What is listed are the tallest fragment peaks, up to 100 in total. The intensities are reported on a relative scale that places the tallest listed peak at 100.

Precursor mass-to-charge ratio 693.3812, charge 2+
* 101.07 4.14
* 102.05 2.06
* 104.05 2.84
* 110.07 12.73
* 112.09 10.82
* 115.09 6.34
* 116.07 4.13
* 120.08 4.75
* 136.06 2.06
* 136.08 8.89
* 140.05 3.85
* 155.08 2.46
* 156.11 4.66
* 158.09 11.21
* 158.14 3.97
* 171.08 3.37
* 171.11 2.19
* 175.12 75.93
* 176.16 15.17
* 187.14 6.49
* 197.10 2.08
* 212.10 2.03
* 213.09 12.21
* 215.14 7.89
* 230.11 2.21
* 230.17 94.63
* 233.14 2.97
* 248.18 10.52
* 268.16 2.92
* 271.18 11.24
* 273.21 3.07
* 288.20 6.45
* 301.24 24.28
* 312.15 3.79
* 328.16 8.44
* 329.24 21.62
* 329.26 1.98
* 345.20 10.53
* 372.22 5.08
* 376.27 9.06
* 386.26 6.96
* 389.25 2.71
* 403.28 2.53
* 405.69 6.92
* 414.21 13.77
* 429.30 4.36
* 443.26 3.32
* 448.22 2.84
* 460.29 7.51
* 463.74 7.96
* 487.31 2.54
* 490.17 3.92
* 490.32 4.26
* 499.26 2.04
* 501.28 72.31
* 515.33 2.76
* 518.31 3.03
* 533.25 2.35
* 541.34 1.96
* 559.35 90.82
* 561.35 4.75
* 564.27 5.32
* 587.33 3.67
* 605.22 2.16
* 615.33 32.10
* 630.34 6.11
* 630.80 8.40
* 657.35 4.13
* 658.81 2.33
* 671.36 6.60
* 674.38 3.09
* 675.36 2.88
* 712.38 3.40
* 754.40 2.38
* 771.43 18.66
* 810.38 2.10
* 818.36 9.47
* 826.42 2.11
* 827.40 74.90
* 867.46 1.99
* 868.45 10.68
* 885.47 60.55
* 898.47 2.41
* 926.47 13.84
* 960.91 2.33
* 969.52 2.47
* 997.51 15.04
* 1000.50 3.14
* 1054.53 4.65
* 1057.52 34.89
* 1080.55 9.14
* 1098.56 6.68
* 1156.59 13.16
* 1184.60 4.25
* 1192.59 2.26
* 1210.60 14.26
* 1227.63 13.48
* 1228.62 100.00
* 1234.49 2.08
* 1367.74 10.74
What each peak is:
imm. R-NH3: 112.09
y1-NH3: 158.09
internal VA: 171.11
y1: 175.12
internal TL-CO: 187.14
internal NP: 212.10
internal PD: 213.09
internal TL: 215.14
intact tag: 230.17
y2-NH3: 271.18
y2: 288.20
a1: 301.24
internal PDV: 312.15
b1: 329.24
y3-NH3: 372.22
b2: 386.26
y3: 389.25
y4-NH3: 443.26
y4: 460.29
b3: 501.28
y5-H2O: 541.34
y5: 559.35
a4: 587.33
b4: 615.33
y6-NH3: 657.35
y6: 674.38
b5: 712.38
y7-NH3: 754.40
y7: 771.43
b6-NH3: 810.38
b6: 827.40
y8-H2O: 867.46
y8-NH3: 868.45
y8: 885.47
a7: 898.47
b7: 926.47
a8: 969.52
b8: 997.51
y9: 1000.50
y10: 1057.52
b9-H2O: 1080.55
b9: 1098.56
Top hit: [TMT6plex]-VGDNPDVATLR [secure]
PTMs: a TMT 6/10/11-plex tag on the N-terminus
Chemical formula: C56[13C]4H101N16[15N]O20
Precursor mass error: -2.5 ppm
Explained intensity: 66%
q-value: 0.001
From protein: Uncharacterized protein (NEMVEDRAFT_v1g207973, A7S7G4)
Residues: 493-503
Taxon: Nematostella vectensis

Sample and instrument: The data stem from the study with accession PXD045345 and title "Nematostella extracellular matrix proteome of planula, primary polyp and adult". The origin of the sample is Nematostella vectensis. Conditions of this sample: material: decellularized mesoglea (extracellular matrix). The protein sample was treated with trypsin for digestion. Which instrument? Q Exactive.